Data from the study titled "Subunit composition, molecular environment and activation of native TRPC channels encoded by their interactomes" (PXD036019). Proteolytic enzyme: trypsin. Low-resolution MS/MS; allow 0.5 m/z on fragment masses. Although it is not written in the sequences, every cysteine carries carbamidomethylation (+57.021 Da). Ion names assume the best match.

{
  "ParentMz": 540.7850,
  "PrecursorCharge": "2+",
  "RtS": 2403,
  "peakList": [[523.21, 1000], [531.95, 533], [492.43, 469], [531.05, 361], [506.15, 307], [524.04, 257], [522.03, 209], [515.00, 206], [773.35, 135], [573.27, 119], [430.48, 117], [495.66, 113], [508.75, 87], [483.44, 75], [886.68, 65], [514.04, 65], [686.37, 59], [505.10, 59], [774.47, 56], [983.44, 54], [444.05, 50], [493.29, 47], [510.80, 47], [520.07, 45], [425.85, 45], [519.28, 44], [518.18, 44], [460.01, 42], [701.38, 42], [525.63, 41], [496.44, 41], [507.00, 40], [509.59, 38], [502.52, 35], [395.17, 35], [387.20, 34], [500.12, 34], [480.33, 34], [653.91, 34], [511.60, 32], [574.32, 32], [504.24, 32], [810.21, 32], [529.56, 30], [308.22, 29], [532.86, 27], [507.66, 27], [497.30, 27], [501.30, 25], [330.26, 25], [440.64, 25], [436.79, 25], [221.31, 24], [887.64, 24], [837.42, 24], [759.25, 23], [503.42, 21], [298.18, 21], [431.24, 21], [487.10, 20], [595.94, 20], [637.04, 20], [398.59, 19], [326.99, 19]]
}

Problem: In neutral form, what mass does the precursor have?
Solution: M = (m/z − 1.00728) × 2 = 1079.555 Da.

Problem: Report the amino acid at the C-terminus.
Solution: Arginine (R).

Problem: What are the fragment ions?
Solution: 573.27 y(4)+, 686.37 y(5)+ +I, 773.35 y(6)+ +S, 983.44 y(8)+ +PL, 492.43 y(8)++, 308.22 b(3)+ +PPL, 395.17 b(4)+ +S, 531.95 precursor-H2O++, 574.32 y(4)+ isotope, 774.47 y(6)+ isotope

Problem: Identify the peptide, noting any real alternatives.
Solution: PPLSITHCR
Probability correct: 0.95